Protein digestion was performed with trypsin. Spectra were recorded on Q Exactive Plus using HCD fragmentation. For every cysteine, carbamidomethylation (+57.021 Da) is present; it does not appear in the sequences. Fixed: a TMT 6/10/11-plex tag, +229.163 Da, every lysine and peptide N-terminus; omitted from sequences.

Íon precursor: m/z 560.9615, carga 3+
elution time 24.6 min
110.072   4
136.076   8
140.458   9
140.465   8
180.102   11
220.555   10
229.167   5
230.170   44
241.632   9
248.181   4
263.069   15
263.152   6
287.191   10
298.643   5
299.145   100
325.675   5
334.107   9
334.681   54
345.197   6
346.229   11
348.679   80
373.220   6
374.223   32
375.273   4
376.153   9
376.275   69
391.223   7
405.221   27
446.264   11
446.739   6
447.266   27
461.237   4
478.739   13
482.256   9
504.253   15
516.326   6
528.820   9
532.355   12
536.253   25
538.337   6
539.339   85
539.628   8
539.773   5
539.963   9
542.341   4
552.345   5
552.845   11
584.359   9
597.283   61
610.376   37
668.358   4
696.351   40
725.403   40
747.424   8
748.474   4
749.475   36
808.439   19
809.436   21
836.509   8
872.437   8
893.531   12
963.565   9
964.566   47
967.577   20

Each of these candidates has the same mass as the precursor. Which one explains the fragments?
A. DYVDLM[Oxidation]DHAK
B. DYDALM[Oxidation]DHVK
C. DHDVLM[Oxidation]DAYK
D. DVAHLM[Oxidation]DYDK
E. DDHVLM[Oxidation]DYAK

C fits best.

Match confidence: 99%
Interpreted peaks:
imm(H): 110.072
imm(Y): 136.076
whole tag: 230.170
b2^2+: 241.632
internal M[Oxidation]D: 263.069
b3^2+: 299.145
internal M[Oxidation]DA: 334.107
b1: 345.197
b4^2+: 348.679
internal LM[Oxidation]D: 376.153
y1: 376.275
b5^2+: 405.221
b6^2+: 478.739
b2: 482.256
b7^2+: 536.253
y2: 539.339
p-CH4SO^3+: 539.628
p-CH4SO^3+ isotope: 539.963
b3: 597.283
y3: 610.376
a4: 668.358
b4: 696.351
y4: 725.403
y5-CH4SO: 808.439
b5: 809.436
y5: 872.437